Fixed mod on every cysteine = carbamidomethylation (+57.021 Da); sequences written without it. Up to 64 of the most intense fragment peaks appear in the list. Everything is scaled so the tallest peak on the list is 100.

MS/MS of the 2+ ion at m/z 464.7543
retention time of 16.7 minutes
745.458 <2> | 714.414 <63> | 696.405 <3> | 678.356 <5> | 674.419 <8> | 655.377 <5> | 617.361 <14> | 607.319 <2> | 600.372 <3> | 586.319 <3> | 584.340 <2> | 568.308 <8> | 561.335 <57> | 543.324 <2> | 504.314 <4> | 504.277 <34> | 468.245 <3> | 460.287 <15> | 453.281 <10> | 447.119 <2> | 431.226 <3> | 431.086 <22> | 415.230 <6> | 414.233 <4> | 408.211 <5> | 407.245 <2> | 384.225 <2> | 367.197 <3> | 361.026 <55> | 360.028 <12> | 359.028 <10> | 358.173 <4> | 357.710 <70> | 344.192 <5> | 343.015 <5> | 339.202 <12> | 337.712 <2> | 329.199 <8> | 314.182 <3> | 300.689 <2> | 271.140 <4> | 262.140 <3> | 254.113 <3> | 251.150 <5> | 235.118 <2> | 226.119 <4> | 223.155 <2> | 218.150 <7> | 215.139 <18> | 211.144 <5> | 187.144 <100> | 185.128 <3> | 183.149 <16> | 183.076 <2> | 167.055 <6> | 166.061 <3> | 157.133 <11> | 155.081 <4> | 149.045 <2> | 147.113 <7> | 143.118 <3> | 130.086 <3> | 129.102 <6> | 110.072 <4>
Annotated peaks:
147.113 → y1
607.319 → y6
678.356 → y7
408.211 → y8(2+)
251.150 → b2
129.102 → y1-H2O
130.086 → y1-NH3
223.155 → a2
110.072 → immonium H
Sequence: LHAFANAGK
Confidence in the match: 0.90
Modified residues: none | Elemental formula: C42H65N13O11 | Monoisotopic mass: 927.4926 Da | Mass error: +1.5 ppm | Bond coverage: 4 of 8 | Protein match: Predicted cell surface protein homologous to bacterial outer membrane proteins (A0A0F7SNX7) | Organism: Phaffia rhodozyma | Measured neutral mass: 927.494 Da | Order taken from the database: F4-G8

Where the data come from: Sample from Phaffia rhodozyma. Conditions of this sample: strain: CBS 6938; material: cells; time: 12 h culture; extract: K-ε-GG ubiquitin remnant peptide enrichment. The proteins underwent trypsin digestion. Data were collected with HCD fragmentation on Q Exactive HF-X.